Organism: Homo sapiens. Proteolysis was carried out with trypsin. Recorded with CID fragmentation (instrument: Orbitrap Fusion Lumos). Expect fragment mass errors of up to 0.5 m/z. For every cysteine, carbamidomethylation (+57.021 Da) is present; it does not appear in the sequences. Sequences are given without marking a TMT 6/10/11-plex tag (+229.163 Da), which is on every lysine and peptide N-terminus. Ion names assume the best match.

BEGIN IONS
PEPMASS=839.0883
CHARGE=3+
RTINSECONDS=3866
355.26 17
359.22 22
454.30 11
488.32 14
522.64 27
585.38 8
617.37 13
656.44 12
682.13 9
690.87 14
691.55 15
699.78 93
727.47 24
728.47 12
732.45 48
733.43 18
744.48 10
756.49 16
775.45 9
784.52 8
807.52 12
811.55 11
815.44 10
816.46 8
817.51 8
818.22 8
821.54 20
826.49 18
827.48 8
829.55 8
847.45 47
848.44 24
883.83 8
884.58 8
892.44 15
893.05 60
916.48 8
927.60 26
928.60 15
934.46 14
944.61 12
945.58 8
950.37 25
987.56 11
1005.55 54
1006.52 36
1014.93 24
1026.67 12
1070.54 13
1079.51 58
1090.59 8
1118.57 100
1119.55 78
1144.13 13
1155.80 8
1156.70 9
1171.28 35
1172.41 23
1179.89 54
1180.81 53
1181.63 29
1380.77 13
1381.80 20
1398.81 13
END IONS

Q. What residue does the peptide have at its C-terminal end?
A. R (arginine).

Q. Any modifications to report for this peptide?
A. None.

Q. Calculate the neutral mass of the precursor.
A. 2514.243 Da [(m/z − 1.00728) × 3].

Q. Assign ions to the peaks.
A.
ion	m/z
y7	744.48
y9	944.61
y10++	522.64
y13++	699.78
y17++	892.44
y18++	950.37
b2	488.32
b3	617.37
b4	732.45
b5	847.45
b6	934.46
b7	1005.55
b8	1118.57
b20++	1171.28
y5-NH3	585.38
y6-NH3	656.44
y7-NH3	727.47
y9-NH3	927.60
y10-NH3	1026.67
y13-NH3	1380.77
b6-H2O	916.48
b7-H2O	987.56
a8	1090.59
y3 or b1	359.22
y20++ or b18++	1079.51
y7-NH3 13C	728.47
b4 13C	733.43
b5 13C	848.44
y9-NH3 13C	928.60
y9 13C	945.58
b7 13C	1006.52
b8 13C	1119.55

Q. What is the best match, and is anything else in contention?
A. EEEDDSALPQEVSIAASRPSR, 99%

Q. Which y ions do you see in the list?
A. y7, y9, y10, y13, y17 and y18.